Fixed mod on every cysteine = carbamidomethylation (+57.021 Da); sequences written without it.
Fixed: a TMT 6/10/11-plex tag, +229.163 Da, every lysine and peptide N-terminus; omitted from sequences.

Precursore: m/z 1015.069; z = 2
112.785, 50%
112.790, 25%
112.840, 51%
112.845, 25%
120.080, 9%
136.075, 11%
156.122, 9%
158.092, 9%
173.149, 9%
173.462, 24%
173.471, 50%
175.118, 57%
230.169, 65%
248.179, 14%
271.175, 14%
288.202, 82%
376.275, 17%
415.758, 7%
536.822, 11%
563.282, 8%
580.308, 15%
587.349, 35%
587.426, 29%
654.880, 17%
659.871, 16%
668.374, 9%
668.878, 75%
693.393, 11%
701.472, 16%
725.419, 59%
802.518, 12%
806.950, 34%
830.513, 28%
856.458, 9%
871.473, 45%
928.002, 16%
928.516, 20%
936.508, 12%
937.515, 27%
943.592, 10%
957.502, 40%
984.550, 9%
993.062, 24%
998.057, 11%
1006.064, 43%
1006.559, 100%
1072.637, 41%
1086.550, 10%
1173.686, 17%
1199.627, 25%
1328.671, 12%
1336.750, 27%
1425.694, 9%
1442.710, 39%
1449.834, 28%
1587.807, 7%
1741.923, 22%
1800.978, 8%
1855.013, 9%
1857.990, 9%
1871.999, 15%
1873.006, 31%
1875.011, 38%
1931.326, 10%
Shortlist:
1. KNELETYIYELR [secure]
Formula: C87[13C]8H151N19[15N]2O27
Explained intensity: 65%
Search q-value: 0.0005
Neutral mass: 2028.123 Da
Stretches of unproven order: none
Ion assignments: y1 (175.12), y2 (288.20), y4 (580.31), y5 (693.39), y6 (856.46), y7 (957.50), y8 (1086.55), y9 (1199.63), y10 (1328.67), y11 (1442.71), b1 (587.43), b2 (701.47), b3 (830.51), b4 (943.59), b5 (1072.64), b6 (1173.69), b6^2+ (587.35), b7 (1336.75), b7^2+ (668.88), b8 (1449.83), b8^2+ (725.42), b9^2+ (806.95), b10 (1741.92), b10^2+ (871.47), b11 (1855.01), y1-17 (158.09), y2-17 (271.18), y4-17 (563.28), y11-17 (1425.69), b7-18^2+ (659.87), a3 (802.52), precursor-18^2+ (1006.06), precursor-17^2+ (1006.56), imm. Y (136.08), intact tag (230.17)

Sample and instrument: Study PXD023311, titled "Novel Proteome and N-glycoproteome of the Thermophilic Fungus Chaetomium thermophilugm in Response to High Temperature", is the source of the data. Organism: Thermochaetoides thermophila. Sample details: strain: CGMCC 3.17990; material: mycelium; medium: CCM medium; time: 3 days growth; temperature: 30, 50 and 55 °C mixed in one TMT set; fraction: 5. Cleaved with trypsin. Fragmentation by HCD; spectra measured on Q Exactive Plus.